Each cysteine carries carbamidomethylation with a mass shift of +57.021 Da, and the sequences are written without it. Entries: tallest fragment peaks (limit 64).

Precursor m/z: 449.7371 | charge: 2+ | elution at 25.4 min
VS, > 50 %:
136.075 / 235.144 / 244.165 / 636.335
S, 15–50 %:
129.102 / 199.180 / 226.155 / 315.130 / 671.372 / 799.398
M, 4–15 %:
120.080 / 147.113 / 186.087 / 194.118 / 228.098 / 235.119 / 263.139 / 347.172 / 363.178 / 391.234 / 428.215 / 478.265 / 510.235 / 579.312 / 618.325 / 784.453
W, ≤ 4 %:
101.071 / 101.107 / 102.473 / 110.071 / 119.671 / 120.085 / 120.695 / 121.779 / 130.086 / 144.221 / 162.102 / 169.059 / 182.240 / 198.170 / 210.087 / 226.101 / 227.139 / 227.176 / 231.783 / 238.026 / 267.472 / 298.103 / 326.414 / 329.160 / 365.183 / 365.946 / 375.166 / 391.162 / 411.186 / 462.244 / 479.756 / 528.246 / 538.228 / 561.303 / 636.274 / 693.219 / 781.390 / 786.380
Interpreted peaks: 244.17 (y(2)); 136.08 (immonium Y); 636.34 (y(6)); 235.14 (a(2)); 799.40 (y(7)); 129.10 (y(1)-H2O); 226.16 (y(2)-H2O); 120.08 (immonium F); 147.11 (y(1)); 391.23 (y(3)); 618.33 (y(6)-H2O); 579.31 (y(5)); 478.27 (y(4)); 263.14 (b(2)); 781.39 (y(7)-H2O); 130.09 (y(1)-NH3); 561.30 (y(5)-H2O); 227.14 (y(2)-NH3); 101.11 (immonium K)
Best candidate: VYGTSFPK
Posterior probability: 0.99
Mods: none | Theoretical neutral mass: 897.4596 Da | Precursor error: +0.0 ppm | Explained intensity: 69% | Source protein: Threonine--tRNA ligase (thrS, A5FP01) | Organism: Flavobacterium johnsoniae | Order taken from the database: none

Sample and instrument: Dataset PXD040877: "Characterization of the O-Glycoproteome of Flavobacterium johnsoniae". Sample organism: Flavobacterium johnsoniae UW101. Conditions of this sample: strain: UW101; extract: SDS-PAGE gel bands, trypsin digest. Digested with trypsin. The instrument used was Orbitrap Fusion Lumos.